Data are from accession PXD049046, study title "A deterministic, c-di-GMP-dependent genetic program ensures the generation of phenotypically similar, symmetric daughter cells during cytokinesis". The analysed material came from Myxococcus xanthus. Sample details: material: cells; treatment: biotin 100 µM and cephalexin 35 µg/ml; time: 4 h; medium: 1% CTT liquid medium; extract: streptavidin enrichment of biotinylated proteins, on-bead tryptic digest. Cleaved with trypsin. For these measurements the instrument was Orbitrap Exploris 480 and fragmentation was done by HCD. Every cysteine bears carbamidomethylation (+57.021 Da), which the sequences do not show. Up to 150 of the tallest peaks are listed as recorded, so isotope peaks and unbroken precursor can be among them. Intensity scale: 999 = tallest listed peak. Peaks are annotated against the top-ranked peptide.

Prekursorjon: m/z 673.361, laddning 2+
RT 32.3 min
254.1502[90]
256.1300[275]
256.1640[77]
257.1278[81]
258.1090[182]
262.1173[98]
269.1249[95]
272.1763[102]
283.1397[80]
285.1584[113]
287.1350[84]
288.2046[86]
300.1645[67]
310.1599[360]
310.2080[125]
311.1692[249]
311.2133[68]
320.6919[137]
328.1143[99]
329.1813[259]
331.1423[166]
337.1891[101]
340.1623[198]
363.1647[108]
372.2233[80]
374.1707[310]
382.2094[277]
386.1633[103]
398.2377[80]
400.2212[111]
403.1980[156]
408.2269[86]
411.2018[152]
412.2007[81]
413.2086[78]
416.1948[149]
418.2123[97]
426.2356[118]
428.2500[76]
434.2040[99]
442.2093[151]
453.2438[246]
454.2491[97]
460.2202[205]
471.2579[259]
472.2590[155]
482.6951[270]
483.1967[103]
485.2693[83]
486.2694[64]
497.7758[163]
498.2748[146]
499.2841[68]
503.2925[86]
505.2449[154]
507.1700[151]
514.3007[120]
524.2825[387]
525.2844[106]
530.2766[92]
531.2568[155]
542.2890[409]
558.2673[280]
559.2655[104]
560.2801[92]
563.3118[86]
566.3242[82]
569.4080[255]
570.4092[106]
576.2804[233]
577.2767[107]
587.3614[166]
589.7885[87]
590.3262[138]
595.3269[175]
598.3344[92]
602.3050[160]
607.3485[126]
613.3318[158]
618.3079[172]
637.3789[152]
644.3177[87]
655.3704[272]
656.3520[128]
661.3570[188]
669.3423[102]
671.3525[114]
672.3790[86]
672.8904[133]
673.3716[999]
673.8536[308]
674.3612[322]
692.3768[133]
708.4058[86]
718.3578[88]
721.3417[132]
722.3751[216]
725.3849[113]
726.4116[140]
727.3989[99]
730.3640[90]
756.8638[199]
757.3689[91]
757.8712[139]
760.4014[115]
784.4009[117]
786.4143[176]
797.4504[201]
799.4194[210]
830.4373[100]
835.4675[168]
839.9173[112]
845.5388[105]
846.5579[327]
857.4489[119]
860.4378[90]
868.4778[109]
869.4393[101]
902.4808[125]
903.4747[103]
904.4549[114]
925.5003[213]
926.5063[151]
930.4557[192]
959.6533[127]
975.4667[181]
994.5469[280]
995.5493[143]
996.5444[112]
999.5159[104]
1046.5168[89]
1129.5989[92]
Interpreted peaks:
* 256.1300 = y(3)-H2O
* 256.1640 = internal AAI
* 262.1173 = internal GFG
* 311.1692 = b(4)-H2O
* 329.1813 = b(4)
* 363.1647 = internal GFGT
* 372.2233 = a(5)
* 382.2094 = b(5)-H2O
* 400.2212 = b(5)
* 403.1980 = y(4)-H2O
* 453.2438 = b(6)-H2O
* 454.2491 = b(6)-H2O iso1
* 460.2202 = y(5)-H2O
* 471.2579 = b(6)
* 472.2590 = b(6) iso1
* 514.3007 = a(7)
* 524.2825 = b(7)-H2O
* 525.2844 = b(7)-H2O iso1
* 531.2568 = y(6)-H2O
* 542.2890 = b(7)
* 602.3050 = y(7)-H2O
* 637.3789 = b(8)-H2O
* 655.3704 = b(8)
* 708.4058 = b(9)-H2O
* 726.4116 = b(9)
* 786.4143 = y(9)-H2O
* 797.4504 = b(10)
* 857.4489 = y(10)-H2O
* 868.4778 = b(11)
* 925.5003 = b(12)
* 926.5063 = b(12) iso1
* 999.5159 = y(12)-H2O
* 1129.5989 = b(14)
Putative peptide: GGLTAAAIAAAGFGTP
Posterior probability: 0.99
Not ruled out: none in contention
PTMs: none
Matched intensity: 29%
Bond coverage: 10 of 15
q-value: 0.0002
From protein: Riboflavin synthase (HNV28_08995, A0A7Y4MRG8)
Taxon: Myxococcus xanthus
Observed mass: 1344.707 Da